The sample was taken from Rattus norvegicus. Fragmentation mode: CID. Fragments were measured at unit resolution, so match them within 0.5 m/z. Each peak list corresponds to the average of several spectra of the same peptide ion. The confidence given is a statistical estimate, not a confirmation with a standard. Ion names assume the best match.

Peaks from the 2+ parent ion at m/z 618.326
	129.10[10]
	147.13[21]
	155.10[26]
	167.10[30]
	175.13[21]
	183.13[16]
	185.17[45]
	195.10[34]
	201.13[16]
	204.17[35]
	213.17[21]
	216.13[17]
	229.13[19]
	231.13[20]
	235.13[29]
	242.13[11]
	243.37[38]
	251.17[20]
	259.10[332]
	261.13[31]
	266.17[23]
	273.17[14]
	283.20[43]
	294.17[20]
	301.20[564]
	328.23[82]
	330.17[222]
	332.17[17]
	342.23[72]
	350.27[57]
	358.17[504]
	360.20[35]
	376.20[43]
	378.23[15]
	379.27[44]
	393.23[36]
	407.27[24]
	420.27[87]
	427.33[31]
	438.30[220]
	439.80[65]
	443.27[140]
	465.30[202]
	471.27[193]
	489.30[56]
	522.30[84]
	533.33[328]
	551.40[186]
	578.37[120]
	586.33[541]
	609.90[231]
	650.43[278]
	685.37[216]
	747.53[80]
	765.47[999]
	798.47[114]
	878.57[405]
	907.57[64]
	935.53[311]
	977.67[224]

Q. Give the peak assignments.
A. 147.13 y1 +K, 204.17 y2 +G, 301.20 y3 +P, 438.30 y4 +H, 551.40 y5 +L, 650.43 y6 +V, 765.47 y7 +D, 878.57 y8 +I, 439.80 y8++, 977.67 y9 +V, 489.30 y9++, 259.10 b2 +Q(pyro)M(ox), 358.17 b3 +V, 471.27 b4 +I, 586.33 b5 +D, 685.37 b6 +V, 798.47 b7 +L, 935.53 b8 +H, 129.10 y1-H2O, 283.20 y3-H2O, 420.27 y4-H2O, 747.53 y7-H2O, 242.13 b2-NH3, 231.13 a2, 330.17 a3, 443.27 a4, 907.57 a8

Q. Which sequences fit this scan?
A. Q(pyro)M(ox)VIDVLHPGK
ID confidence: 99%